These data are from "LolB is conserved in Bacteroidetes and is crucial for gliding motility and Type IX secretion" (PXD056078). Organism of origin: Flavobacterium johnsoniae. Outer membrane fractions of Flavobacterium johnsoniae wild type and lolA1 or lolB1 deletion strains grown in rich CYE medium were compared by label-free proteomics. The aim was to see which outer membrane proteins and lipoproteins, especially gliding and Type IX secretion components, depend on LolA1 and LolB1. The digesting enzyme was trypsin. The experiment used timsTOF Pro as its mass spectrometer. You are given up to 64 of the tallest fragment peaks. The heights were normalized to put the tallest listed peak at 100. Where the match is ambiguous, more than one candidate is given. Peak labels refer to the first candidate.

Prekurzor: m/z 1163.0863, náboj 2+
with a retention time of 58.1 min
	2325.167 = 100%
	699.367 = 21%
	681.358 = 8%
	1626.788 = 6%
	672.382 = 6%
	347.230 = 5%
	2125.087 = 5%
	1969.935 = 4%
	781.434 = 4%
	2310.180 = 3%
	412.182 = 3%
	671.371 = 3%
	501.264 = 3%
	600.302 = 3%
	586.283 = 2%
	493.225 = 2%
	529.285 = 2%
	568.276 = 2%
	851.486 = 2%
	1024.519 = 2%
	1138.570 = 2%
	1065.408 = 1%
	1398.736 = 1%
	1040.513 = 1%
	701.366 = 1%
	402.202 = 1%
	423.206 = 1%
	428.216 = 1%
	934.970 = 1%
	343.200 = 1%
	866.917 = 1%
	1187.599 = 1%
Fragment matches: y3 +VTK at 347.23, y7 at 781.43, y9 +GW at 1024.52, y10 +N at 1138.57, y14 at 1626.79, y20 at 2125.09, b7 at 586.28, b8 +L at 699.37, b12 at 1187.60, b7-H2O at 568.28, b8-H2O at 681.36, a8 at 671.37, precursor at 2325.17, internal-TAGL at 343.20
Top candidate: EAGVTAGLPDYINGWGFMVVTK (fairly high, 90%)
Modifications: none | Calculated monoisotopic mass: 2324.1511 Da | Explained intensity: 81% | Cleavages seen: 7 of 21 | From protein: Starch-binding associating with outer membrane (SAMN05444388_101373, A0A1M5GES7) | Residues: 315-336 | Precursor neutral mass: 2324.158 Da | Order not shown by the fragments: E1-A2, G3-G7, P9-I12, G14-W15, G16-V19, V20-K22